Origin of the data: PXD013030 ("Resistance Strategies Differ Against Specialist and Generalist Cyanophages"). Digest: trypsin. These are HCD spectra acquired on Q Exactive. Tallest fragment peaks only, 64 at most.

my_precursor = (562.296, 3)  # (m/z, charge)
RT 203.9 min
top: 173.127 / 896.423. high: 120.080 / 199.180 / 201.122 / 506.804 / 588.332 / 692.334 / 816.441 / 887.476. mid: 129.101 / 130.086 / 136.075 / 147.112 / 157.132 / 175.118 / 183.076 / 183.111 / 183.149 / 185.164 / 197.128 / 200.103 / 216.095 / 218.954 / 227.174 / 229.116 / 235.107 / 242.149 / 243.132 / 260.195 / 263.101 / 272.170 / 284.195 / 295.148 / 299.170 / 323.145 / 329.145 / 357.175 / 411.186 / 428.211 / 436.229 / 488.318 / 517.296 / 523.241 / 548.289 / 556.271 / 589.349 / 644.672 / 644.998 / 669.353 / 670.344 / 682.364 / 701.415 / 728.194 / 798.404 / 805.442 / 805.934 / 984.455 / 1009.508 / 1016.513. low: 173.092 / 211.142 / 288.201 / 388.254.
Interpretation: AQVEQLEADLAEQLK
Reliability: 99%
PTMs: none
Calculated mass: 1683.8679 Da
Matched intensity: 30%
Bonds covered: 13 of 14
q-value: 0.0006
Fragment ions:
mz,ion
129.101,y1-H2O
130.086,y1-NH3
147.112,y1
183.076,b2-NH3
200.103,b2
260.195,y2
299.170,b3
329.145,int. AEQ
357.175,int. QVE
388.254,y3
411.186,b4-NH3
428.211,b4
517.296,y4
556.271,b5
588.332,y5
669.353,b6
701.415,y6
798.404,b7
816.441,y7
887.476,y8
984.455,b9
1016.513,y9